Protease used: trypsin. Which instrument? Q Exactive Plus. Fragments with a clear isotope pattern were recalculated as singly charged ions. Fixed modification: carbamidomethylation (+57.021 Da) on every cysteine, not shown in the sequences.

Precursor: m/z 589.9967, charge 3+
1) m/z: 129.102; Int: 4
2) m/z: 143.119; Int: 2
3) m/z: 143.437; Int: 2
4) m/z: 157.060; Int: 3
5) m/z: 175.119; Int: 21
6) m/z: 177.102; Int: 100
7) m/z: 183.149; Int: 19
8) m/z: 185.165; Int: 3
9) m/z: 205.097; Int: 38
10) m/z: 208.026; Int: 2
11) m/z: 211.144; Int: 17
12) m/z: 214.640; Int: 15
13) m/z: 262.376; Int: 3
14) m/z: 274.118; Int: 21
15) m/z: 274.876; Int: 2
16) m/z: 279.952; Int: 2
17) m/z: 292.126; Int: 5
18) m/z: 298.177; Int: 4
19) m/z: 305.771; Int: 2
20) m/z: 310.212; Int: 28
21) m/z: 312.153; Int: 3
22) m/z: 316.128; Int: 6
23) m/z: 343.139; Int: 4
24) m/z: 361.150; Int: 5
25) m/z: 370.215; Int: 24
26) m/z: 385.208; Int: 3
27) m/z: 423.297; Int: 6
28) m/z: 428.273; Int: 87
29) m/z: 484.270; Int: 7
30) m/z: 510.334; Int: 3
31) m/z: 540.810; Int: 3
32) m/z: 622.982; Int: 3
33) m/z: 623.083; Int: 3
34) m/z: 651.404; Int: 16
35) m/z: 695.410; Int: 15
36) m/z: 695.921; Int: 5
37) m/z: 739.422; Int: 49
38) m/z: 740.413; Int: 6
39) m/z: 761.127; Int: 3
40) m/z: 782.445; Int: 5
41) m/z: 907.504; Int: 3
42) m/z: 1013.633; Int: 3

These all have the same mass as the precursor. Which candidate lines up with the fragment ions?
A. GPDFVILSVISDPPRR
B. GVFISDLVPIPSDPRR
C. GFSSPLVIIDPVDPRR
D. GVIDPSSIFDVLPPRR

GFSSPLVIIDPVDPRR, labeled C. b and y ions matched in the spectrum: 3 for A, 3 for B, 11 for C and 4 for D.

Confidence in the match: 99%
Marked peaks: 175.12 = y1 +R; 428.27 = y3 +PR; 214.64 = y3^2+; 739.42 = y6 +PVD; 370.22 = y6^2+; 484.27 = y8^2+ +ID; 540.81 = y9^2+ +I; 695.41 = y12^2+ +PLV; 782.45 = y14^2+ +SS; 205.10 = b2 +GF; 292.13 = b3 +S; 274.12 = b3-18; 361.15 = b4-18; 177.10 = a2; 183.15 = internal PL-28; 211.14 = internal PL; 298.18 = internal SPL; 310.21 = internal PLV; 312.15 = internal DPV; 385.21 = internal SSPL; 423.30 = internal PLVI; 651.40 = internal PLVIID